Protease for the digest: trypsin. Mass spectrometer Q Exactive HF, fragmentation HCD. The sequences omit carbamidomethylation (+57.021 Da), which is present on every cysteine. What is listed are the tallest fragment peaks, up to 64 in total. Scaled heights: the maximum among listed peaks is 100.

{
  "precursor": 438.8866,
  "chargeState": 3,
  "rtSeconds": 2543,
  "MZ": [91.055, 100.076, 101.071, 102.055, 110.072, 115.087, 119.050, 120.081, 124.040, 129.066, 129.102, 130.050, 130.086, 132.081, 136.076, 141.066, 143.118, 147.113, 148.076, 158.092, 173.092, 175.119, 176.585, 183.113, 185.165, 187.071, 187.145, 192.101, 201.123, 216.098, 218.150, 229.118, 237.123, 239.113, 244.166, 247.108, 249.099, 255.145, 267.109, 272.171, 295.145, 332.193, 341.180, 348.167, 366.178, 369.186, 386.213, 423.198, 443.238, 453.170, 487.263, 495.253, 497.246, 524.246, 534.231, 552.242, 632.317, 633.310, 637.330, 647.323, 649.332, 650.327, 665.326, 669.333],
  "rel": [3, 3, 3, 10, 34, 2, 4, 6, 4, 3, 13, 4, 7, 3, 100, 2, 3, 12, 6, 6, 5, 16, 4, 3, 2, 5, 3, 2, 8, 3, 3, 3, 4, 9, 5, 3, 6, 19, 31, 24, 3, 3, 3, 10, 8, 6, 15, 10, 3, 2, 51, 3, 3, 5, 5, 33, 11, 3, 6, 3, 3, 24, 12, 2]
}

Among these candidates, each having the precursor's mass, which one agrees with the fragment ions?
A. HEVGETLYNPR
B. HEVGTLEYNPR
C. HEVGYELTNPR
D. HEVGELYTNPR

Answer: D
Per candidate, the matched b and y ions number 7 for A, 8 for B, 7 for C and 10 for D.

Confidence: 0.99
Peak identities: [(175.119, "y1+"), (272.171, "y2+"), (386.213, "y3+"), (487.263, "y4+"), (650.327, "y5+"), (267.109, "b2+"), (366.178, "b3+"), (423.198, "b4+"), (552.242, "b5+"), (665.326, "b6+"), (158.092, "y1-NH3+"), (255.145, "y2-NH3+"), (369.186, "y3-NH3+"), (632.317, "y5-H2O+"), (249.099, "b2-H2O+"), (348.167, "b3-H2O+"), (534.231, "b5-H2O+"), (239.113, "a2+"), (524.246, "a5+"), (637.330, "a6+"), (187.071, "GE internal"), (201.123, "EV-CO internal"), (216.098, "TN internal"), (229.118, "EV internal"), (102.055, "Imm-E"), (110.072, "Imm-H"), (136.076, "Imm-Y")]